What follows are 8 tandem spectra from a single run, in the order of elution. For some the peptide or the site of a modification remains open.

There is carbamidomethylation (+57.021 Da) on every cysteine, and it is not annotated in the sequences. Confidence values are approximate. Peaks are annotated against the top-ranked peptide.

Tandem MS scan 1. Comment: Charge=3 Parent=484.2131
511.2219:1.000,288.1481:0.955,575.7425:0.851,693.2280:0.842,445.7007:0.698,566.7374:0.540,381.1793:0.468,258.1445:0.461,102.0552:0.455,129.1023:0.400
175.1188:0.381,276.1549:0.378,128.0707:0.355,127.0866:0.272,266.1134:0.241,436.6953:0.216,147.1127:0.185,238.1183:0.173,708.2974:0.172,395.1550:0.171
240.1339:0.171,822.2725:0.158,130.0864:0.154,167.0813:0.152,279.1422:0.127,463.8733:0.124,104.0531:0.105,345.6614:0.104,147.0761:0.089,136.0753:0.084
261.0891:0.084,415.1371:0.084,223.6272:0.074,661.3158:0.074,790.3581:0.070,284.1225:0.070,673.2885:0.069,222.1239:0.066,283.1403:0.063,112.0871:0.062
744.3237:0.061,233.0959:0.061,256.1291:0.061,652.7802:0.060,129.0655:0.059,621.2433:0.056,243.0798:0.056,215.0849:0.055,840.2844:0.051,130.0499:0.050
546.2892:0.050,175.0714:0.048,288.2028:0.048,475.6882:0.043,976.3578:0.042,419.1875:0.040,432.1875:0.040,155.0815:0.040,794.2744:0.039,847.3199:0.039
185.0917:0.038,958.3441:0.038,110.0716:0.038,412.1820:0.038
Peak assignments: y1 +R at 175.1188, y3^2 +RD at 223.6272, y4^2 +E at 288.1481, y5^2 +D at 345.6614, y6^2 +A at 381.1793, y7^2 +E at 445.7007, y8^2 +M at 511.2219, y9^2 +E at 575.7425, y4-H2O^2 at 279.1422, y5-NH3 at 673.2885, y6-NH3 at 744.3237, y7-H2O^2 at 436.6953, y9-H2O^2 at 566.7374, b2-H2O at 283.1403, b2-NH3 at 284.1225, b3-H2O at 412.1820, internal EM-CO at 233.0959, internal KE-H2O at 240.1339, internal EM-H2O at 243.0798, internal KE at 258.1445, internal EM at 261.0891, immonium E at 102.0552, immonium M at 104.0531, immonium R-NH3 at 112.0871
Candidate peptides:
1. (+43.01)-EKEMEADERDR	98%

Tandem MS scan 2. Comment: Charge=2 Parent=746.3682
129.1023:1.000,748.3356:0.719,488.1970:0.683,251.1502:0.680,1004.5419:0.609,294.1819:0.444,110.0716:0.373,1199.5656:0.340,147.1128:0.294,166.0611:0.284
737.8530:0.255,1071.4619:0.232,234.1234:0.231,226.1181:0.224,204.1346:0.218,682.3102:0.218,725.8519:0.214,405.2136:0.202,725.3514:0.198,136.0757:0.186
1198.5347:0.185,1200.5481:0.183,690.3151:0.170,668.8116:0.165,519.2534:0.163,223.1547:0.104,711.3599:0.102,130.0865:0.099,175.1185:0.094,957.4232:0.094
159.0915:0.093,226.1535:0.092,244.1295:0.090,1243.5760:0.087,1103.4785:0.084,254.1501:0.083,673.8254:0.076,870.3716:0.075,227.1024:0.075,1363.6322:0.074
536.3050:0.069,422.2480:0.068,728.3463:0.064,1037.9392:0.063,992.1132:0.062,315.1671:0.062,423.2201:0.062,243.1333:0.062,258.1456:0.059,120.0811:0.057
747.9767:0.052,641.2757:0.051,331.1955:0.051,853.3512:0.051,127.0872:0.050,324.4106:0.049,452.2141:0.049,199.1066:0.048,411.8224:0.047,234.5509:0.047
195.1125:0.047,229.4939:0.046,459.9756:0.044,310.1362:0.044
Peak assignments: y1 +K at 147.1128, y2 +G at 204.1346, y4 +WE at 519.2534, y5 +Y at 682.3102, y8 +SST at 957.4232, y9 +N at 1071.4619, y10 +K at 1199.5656, y11^2 +H at 668.8116, y1-H2O at 129.1023, y1-NH3 at 130.0865, y3-H2O at 315.1671, y7-NH3 at 853.3512, precursor-NH3^2 at 737.8530, immonium H at 110.0716, immonium Y at 136.0757, immonium W at 159.0915
Candidate peptides:
1. (+42.01)-IHKNSSTYWEGK	98%
Probably co-isolated: KDEDPENKIEFK/2 at m/z 746.37, with b2 at 244.1295, y2 at 294.1819, y3 at 423.2201, b4 at 488.1970, y4 at 536.3050, y11 at 1363.6322

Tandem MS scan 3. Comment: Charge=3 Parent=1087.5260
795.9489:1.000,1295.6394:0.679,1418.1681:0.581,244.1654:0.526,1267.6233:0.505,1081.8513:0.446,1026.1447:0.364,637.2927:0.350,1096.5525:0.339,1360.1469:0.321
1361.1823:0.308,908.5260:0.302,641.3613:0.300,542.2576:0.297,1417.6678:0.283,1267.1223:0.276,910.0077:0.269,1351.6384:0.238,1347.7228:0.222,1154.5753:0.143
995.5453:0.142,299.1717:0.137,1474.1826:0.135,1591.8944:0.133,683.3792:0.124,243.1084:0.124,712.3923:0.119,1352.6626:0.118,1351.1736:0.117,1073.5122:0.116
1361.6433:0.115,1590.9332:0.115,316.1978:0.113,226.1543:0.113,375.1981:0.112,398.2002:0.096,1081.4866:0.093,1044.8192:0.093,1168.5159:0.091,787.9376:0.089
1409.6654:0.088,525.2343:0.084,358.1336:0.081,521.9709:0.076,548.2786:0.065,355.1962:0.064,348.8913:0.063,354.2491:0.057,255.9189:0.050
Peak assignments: y2 +PK at 244.1654, y6 at 641.3613, y7 +A at 712.3923, y9 +PV at 908.5260, y10 +S at 995.5453, y13^2 +KQN at 683.3792, y15^2 +PK at 795.9489, y17^2 +EV at 910.0077, y20^2 +EED at 1096.5525, y23^2 +PED at 1267.1223, y24^2 +G at 1295.6394, y25^2 +E at 1360.1469, y26^2 +D at 1417.6678, y28^3 +NQ at 1026.1447, b3 +LAN at 299.1717, b5 +QD at 542.2576, b26^2 at 1409.6654, y2-H2O at 226.1543, y3-NH3 at 355.1962, y13-H2O at 1347.7228, y25-H2O^2 at 1351.1736, y25-NH3^2 at 1351.6384, b5-NH3 at 525.2343, b21-NH3^2 at 1168.5159, precursor-NH3^3 at 1081.8513, internal NQ at 243.1084, internal PKK at 354.2491, internal NQD at 358.1336, internal NSPV at 398.2002, y23^2 M+1 at 1267.6233, y26^2 M+1 at 1418.1681
Candidate peptides:
1. LANQDEGPEDEEDEVPKKQNSPVAPTAQPK	99%

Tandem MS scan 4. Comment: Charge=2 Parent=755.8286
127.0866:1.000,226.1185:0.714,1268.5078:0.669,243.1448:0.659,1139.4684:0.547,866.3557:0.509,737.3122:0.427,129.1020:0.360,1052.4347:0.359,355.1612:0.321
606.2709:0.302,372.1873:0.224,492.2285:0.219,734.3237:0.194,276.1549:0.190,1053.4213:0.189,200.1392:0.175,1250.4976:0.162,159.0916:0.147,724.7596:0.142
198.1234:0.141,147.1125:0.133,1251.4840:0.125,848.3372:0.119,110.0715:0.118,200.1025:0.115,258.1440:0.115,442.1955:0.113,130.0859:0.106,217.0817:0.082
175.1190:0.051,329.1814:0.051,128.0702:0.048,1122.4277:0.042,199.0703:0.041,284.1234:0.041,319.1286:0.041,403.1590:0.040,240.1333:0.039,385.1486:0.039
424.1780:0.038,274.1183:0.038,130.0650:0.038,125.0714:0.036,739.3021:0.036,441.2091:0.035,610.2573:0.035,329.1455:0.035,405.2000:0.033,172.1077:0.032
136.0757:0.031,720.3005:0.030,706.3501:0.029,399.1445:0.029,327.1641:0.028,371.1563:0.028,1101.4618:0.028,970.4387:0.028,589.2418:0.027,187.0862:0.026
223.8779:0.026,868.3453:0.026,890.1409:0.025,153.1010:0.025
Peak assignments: y1 +K at 147.1125, y2 +E at 276.1549, y3 +E at 405.2000, y4 +S at 492.2285, y5 +N at 606.2709, y6 +M at 737.3122, y7 +E at 866.3557, y8 +W at 1052.4347, y9 +S at 1139.4684, y10 +E at 1268.5078, b2 +(+43.01)-AK at 243.1448, b3 +E at 372.1873, y1-H2O at 129.1020, y1-NH3 at 130.0859, y2-H2O at 258.1440, y5-NH3 at 589.2418, y7-H2O at 848.3372, y10-H2O at 1250.4976, y10-NH3 at 1251.4840, b2-NH3 at 226.1185, b3-NH3 at 355.1612, b4-H2O at 441.2091, b4-NH3 at 442.1955, internal ES-H2O at 199.0703, internal ES at 217.0817, internal SW at 274.1183, internal ESW-H2O at 385.1486, internal ESW at 403.1590, immonium W at 159.0916
Candidate peptides:
1. (+43.01)-AKESWEMNSEEK	98%

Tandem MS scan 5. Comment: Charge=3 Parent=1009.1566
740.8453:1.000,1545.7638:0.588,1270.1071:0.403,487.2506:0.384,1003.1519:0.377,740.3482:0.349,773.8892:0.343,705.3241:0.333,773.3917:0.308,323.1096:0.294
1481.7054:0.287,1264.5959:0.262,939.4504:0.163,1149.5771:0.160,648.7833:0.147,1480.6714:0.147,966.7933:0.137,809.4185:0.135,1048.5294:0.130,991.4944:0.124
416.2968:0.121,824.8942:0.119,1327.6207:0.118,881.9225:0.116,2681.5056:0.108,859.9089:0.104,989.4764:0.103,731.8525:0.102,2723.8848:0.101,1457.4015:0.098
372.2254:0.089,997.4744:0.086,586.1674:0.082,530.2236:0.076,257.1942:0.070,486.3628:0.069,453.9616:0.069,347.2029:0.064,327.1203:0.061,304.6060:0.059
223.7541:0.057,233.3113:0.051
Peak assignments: y3 +RLK at 416.2968, y8 at 991.4944, y9 +G at 1048.5294, y10 +T at 1149.5771, y11 +D at 1264.5959, y14 +PAL at 1545.7638, y14^2 at 773.3917, y23^2 at 1270.1071, y24^2 +N(+0.98) at 1327.6207, b2 +KK at 257.1942, b3 +D at 372.2254, b4 +N(+0.98) at 487.2506, b11^2 at 648.7833, b12^2 +L at 705.3241, b13 +A at 1480.6714, b13^2 at 740.8453, b15^2 +PA at 824.8942, b18^2 +LDT at 989.4764, precursor-H2O^3 at 1003.1519, internal EEDR at 530.2236, y14^2 M+1 at 773.8892
Candidate peptides:
1. KKDN(+0.98)GEFSHHDLAPALDTGTTEEDRLK	90%

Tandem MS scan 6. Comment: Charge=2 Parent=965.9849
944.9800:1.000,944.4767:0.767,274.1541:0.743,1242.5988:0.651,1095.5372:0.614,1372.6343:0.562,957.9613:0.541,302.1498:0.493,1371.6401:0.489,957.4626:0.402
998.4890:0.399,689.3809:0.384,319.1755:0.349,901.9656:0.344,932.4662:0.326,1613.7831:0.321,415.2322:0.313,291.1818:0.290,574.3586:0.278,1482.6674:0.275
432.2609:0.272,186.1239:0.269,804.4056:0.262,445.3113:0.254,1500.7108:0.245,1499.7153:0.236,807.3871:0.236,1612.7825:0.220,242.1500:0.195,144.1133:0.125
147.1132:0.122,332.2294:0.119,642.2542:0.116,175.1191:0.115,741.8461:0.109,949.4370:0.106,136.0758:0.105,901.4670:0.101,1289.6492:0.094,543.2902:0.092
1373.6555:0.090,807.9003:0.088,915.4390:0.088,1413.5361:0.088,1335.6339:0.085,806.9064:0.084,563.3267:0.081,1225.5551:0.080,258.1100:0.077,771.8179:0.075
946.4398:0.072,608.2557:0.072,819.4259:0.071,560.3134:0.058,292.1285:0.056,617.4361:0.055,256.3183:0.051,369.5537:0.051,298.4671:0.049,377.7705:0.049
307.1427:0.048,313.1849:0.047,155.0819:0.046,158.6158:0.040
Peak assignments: y1 +K at 147.1132, y3 +GK at 332.2294, y4 +L at 445.3113, y5 +E at 574.3586, y6 +D at 689.3809, y7 +D at 804.4056, y8 +Q at 932.4662, y9 +Y at 1095.5372, y11 +EF at 1371.6401, y12 +Q at 1499.7153, y13 +L at 1612.7825, y13^2 at 806.9064, b2 +(+43.01)-KF at 319.1755, b3 +L at 432.2609, b4 +Q at 560.3134, b9 at 1242.5988, y8-NH3 at 915.4390, y12-NH3 at 1482.6674, y12-NH3^2 at 741.8461, b2-NH3 at 302.1498, b3-NH3 at 415.2322, b4-NH3 at 543.2902, b9-NH3 at 1225.5551, a1 at 144.1133, a2 at 291.1818, precursor-NH3^2 at 957.4626, internal GK at 186.1239, internal LQ at 242.1500, internal QE at 258.1100, internal YQ at 292.1285, immonium Y at 136.0758, precursor-NH3^2 M+1 at 957.9613, y11 M+1 at 1372.6343, y12 M+1 at 1500.7108, y13 M+1 at 1613.7831
Candidate peptides:
1. (+43.01)-KFLQEFYQDDELGKK	99%

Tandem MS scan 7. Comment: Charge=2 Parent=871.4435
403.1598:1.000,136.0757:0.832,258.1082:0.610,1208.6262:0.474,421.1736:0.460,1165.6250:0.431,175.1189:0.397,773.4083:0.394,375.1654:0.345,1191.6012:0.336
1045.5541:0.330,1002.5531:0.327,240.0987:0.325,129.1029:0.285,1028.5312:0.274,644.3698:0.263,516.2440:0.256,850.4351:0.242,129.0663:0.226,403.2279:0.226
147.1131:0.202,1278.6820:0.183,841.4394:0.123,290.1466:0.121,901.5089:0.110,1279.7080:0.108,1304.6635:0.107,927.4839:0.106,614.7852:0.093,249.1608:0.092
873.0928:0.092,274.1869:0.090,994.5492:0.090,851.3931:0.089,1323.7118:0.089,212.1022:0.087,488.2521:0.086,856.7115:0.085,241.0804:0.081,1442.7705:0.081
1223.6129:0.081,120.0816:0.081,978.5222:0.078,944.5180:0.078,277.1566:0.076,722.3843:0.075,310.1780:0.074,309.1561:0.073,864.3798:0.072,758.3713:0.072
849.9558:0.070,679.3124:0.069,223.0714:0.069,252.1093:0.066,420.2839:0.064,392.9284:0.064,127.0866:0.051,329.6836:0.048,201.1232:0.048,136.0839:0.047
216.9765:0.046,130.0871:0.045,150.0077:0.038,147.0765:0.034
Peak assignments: y1 +R at 175.1189, y2 +D at 290.1466, y3 +L at 403.2279, y5 +QL at 644.3698, y6 +E at 773.4083, y7 +K(+43.01) at 944.5180, y8 +T at 1045.5541, y9 +Y at 1208.6262, b2 +EQ at 258.1082, b3 +Y at 421.1736, y7-NH3 at 927.4839, y8-NH3 at 1028.5312, y9-NH3 at 1191.6012, y10-NH3 at 1304.6635, b2-H2O at 240.0987, b2-NH3 at 241.0804, b3-H2O at 403.1598, b4-H2O at 516.2440, b5-H2O at 679.3124, internal YL-CO at 249.1608, internal YL at 277.1566, immonium Y at 136.0757
Candidate peptides:
1. EQYLYTK(+43.01)EQLLDR	99%

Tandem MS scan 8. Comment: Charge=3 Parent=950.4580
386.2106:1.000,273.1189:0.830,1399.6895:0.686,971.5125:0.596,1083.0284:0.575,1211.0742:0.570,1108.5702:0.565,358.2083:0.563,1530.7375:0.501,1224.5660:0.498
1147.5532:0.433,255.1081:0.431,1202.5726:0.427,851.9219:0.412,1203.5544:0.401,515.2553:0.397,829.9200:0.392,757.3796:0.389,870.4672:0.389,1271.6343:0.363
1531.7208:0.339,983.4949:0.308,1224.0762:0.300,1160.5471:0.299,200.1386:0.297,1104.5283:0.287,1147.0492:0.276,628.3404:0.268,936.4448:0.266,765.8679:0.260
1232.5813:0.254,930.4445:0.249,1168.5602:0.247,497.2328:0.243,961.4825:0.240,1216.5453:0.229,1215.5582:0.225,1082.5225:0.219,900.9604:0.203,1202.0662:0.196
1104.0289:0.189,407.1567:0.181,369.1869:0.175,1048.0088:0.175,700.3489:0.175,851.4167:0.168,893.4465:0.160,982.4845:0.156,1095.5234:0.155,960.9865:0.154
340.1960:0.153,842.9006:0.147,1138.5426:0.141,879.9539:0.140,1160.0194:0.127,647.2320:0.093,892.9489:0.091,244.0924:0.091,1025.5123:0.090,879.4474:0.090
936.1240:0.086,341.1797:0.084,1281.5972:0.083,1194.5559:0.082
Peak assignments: y4 at 515.2553, y5 +L at 628.3404, y6 +E at 757.3796, y7 +I at 870.4672, y8 +T at 971.5125, y9 +H at 1108.5702, y10 +Y at 1271.6343, y12 +GA at 1399.6895, y12^2 at 700.3489, y13 +M at 1530.7375, y13^2 at 765.8679, y14^2 +K(+43.01) at 851.4167, y15^2 +V at 900.9604, y16^2 +Y at 982.4845, y18^2 +NE at 1104.0289, y19^2 +E at 1168.5602, b3 +GTN at 273.1189, b21^2 at 1232.5813, y3-NH3 at 369.1869, y14-NH3^2 at 842.9006, y18-NH3^2 at 1095.5234, b3-H2O at 255.1081, b5-NH3 at 497.2328, internal EN at 244.0924, internal NEY at 407.1567, y18^2 M+1 at 1104.5283
Candidate peptides:
1. GTNIQENEYVK(+43.01)MGAYHTIELEPNR	70%
2. (+43.01)-GTNIQENEYVKMGAYHTIELEPNR	30%
Too few site-determining ions to place the modification firmly.

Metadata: organism=Homo sapiens. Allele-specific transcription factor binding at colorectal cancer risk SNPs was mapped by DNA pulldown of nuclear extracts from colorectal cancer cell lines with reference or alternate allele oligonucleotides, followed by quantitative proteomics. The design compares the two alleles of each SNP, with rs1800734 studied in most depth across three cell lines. Digestion protease: trypsin. Peptide fragmentation: HCD.